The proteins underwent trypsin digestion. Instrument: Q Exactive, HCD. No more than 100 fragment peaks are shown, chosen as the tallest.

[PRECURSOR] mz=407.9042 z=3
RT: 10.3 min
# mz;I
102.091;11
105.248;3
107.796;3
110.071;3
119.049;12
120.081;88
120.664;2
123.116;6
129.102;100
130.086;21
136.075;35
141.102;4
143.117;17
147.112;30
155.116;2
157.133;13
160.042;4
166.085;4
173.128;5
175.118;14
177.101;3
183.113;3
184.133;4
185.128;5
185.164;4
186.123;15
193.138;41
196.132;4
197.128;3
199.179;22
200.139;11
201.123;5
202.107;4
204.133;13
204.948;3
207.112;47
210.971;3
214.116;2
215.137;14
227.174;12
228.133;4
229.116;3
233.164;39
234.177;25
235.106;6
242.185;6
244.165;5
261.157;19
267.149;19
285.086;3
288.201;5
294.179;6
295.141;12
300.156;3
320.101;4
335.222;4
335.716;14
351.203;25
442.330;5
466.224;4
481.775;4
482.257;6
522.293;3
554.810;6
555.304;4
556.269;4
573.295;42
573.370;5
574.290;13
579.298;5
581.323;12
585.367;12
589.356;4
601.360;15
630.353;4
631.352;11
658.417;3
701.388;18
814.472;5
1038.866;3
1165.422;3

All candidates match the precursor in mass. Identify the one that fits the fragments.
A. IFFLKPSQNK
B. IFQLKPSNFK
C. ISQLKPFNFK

Selected: A, IFFLKPSQNK. b and y ions that find a matching peak: 7 for A, 5 for B and 5 for C.

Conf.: confident
Explained peaks: 147.112 y1 | 573.295 y5 | 701.388 y6 | 351.203 y6^2+ | 814.472 y7 | 554.810 y9^2+ | 261.157 b2 | 129.102 y1-18 | 130.086 y1-17 | 556.269 y5-17 | 233.164 a2 | 120.081 imm. F